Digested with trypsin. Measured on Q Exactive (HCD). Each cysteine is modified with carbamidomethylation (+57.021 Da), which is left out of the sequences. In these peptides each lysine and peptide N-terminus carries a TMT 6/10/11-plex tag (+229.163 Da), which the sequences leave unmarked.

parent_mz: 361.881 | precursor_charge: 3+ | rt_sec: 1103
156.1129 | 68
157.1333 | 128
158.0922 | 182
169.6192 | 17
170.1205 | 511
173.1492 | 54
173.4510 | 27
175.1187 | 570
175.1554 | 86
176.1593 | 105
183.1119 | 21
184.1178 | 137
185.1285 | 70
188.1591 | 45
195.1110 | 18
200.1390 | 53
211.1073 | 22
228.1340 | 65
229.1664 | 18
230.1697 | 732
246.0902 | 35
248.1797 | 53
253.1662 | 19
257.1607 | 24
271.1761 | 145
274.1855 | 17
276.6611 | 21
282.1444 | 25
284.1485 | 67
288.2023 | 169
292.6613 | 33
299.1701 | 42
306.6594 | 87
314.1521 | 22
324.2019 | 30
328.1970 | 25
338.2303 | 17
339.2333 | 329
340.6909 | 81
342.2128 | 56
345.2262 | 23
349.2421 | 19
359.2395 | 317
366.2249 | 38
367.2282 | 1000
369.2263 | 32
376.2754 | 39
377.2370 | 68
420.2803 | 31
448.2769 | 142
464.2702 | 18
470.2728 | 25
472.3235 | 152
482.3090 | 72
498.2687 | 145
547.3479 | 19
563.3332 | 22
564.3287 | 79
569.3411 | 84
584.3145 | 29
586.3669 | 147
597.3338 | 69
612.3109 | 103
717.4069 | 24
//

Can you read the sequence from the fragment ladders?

The neutral mass of the precursor (m/z 361.881, 3+) is 1082.621 Da.

From the C-terminus, the y series, with water plus one proton (19.018) as its origin:
y1 175.1187: +156.1009 = R
y2 288.2023: +113.0836 = L/I
y3 359.2395: +71.0372 = A
y4 472.3235: +113.0840 = L/I
y5 586.3669: +114.0434 = N
y6 717.4069: +131.0400 = M
Gap from the last y ion to MH+: 366.22 = H with the terminal +229.16

The b series is read from the N-terminus and starts from a proton (1.007):
b1 367.2282: +366.2209 = H with the terminal +229.16
b2 498.2687: +131.0405 = M
b3 612.3109: +114.0422 = N

Result: HMNLALR, 1082.622 Da (calculated). These steps cannot tell L from I.

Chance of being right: 0.99
Peaks accounted for:
y1	175.1187
y2	288.2023
y3	359.2395
y4	472.3235
y5	586.3669
y6	717.4069
b1	367.2282
b1++	184.1178
b2	498.2687
b3	612.3109
b3++	306.6594
y1-NH3	158.0922
y2-NH3	271.1761
y3-NH3	342.2128
y5-NH3	569.3411
a1	339.2333
a2	470.2728
a3	584.3145
internal-LA-CO	157.1333
internal-LA	185.1285
internal-NL-CO	200.1390
internal-NL	228.1340
internal-MN	246.0902
internal-NLA	299.1701
tag ion	230.1697